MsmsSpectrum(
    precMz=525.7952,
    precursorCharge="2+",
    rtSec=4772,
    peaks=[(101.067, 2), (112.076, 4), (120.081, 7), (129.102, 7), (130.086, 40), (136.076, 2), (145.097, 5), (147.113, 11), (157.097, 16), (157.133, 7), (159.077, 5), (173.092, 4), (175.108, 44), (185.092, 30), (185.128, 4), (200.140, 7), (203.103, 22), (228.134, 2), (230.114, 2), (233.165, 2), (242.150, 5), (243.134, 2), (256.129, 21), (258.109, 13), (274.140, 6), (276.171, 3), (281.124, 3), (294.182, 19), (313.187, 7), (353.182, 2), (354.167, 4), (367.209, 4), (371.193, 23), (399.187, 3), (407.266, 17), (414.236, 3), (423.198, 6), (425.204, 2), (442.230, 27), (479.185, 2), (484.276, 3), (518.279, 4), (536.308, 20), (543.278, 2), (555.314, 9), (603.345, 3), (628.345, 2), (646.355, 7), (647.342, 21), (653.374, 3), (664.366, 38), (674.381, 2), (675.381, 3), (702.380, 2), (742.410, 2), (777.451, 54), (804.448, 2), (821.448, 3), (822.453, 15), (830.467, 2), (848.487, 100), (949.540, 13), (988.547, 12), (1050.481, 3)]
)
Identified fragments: 147.113: y1 +K, 294.182: y2 +F, 407.266: y3 +L, 536.308: y4 +E, 664.366: y5 +Q, 777.451: y6 +I, 848.487: y7 +A, 949.540: y8 +T, 203.103: b2 +TT, 274.140: b3 +A, 129.102: y1-H2O, 130.086: y1-NH3, 276.171: y2-H2O, 646.355: y5-H2O, 647.342: y5-NH3, 185.092: b2-H2O, 256.129: b3-H2O, 175.108: a2, 145.097: internal TA-CO, 157.133: internal AI-CO, 173.092: internal TA, 185.128: internal AI, 230.114: internal QE-CO, 242.150: internal IQ, 243.134: internal EL, 258.109: internal QE, 313.187: internal AIQ, 353.182: internal IQE-H2O, 371.193: internal IQE, 414.236: internal TAIQ, 442.230: internal AIQE, 484.276: internal IQEL, 120.081: immonium F
Assignment: TTAIQELFK
Assignment confidence: 0.75
Other possibilities: TTAIQEIFK, 0.20
Measured neutral mass: 1049.576 Da

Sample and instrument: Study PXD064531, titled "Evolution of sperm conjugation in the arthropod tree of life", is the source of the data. Recorded for this sample: organism: Cuerna striata; material: spermatostyles (pooled from several males); extract: SDS-PAGE gel slice, in-gel tryptic digest; fraction: gel slice 3. The peptides result from digestion with trypsin. MS used: Orbitrap Fusion Lumos.